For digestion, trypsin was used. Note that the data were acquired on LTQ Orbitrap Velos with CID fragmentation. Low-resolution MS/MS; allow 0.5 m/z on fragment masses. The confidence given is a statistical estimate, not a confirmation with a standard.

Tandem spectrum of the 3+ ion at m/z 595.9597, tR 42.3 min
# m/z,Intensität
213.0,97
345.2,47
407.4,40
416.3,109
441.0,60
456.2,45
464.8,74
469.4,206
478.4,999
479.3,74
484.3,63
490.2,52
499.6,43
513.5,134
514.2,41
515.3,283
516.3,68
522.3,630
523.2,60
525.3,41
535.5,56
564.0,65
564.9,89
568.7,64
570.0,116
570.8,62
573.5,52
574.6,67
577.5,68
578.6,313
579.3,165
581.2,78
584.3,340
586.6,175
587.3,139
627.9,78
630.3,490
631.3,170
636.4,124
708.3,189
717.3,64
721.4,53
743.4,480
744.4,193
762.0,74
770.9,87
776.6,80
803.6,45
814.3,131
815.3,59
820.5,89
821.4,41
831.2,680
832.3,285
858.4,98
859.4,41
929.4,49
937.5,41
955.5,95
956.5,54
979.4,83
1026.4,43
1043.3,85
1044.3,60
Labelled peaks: 345.2 (y3 +VVK) | 515.3 (y5 +GI) | 630.3 (y6 +D) | 743.4 (y7 +L) | 858.4 (y8 +D) | 955.5 (y9 +P) | 478.4 (y9²⁺) | 717.3 (b6) | 831.2 (b7 +N) | 416.3 (b7²⁺) | 464.8 (b8²⁺ +P) | 1043.3 (b9 +D) | 522.3 (b9²⁺) | 578.6 (b10²⁺ +L) | 636.4 (b11²⁺ +D) | 721.4 (b13²⁺ +GI) | 770.9 (b14²⁺ +V) | 820.5 (b15²⁺ +V) | 937.5 (y9-H2O) | 469.4 (y9-H2O²⁺) | 814.3 (b7-NH3) | 516.3 (y5+i) | 631.3 (y6+i) | 744.4 (y7+i) | 815.3 (b7-NH3+i) | 832.3 (b7+i) | 859.4 (y8+i) | 956.5 (y9+i) | 1044.3 (b9+i)
What it could be: {"YATHDENPDLDGIVVK": "almost certain, 99%"}
PTMs: none; Formula: C78H120N20O28; Calculated mass: 1784.8581 Da; Precursor error: -0.5 ppm; Bonds covered: 9 of 15; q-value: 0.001; Precursor neutral mass: 1784.857 Da; Residues the ladder does not order: Y1-E6, G12-I13